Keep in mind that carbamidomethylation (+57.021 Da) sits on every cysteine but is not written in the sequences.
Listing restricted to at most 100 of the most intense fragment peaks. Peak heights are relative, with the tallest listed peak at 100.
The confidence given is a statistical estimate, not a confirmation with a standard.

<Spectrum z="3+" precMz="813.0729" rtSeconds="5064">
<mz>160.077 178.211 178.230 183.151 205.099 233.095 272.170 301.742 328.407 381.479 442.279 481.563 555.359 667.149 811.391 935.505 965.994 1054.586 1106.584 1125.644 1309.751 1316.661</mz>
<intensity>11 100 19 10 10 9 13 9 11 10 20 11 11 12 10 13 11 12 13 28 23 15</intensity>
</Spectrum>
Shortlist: {"MTDGYSGSDLTALAK[GG]DAALGPIR": "fairly confident"}
Modified residues: a diglycine remnant of ubiquitin on K15
Calculated mass: 2436.1955 Da
Mass error: +0.6 ppm
Matched intensity: 33%
Bond coverage: 7 of 22
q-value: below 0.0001
Protein's organism: Homo sapiens
Order taken from the database: M1-T2, D3-Y5, S6-T11, A12-L13, K15-A18, G20-R23
Peak annotations:
y4 442.28
y5 +L 555.36
y9 1054.59
y10 +A 1125.64
y12 +AL 1309.75
y18^2 935.51
b2 +MT 233.10
a2 205.10

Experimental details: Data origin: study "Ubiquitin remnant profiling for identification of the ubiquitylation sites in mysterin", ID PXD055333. The sample analysed here came from Homo sapiens. Peptides were produced with trypsin as the protease. Data were collected with HCD fragmentation on Orbitrap Fusion Lumos.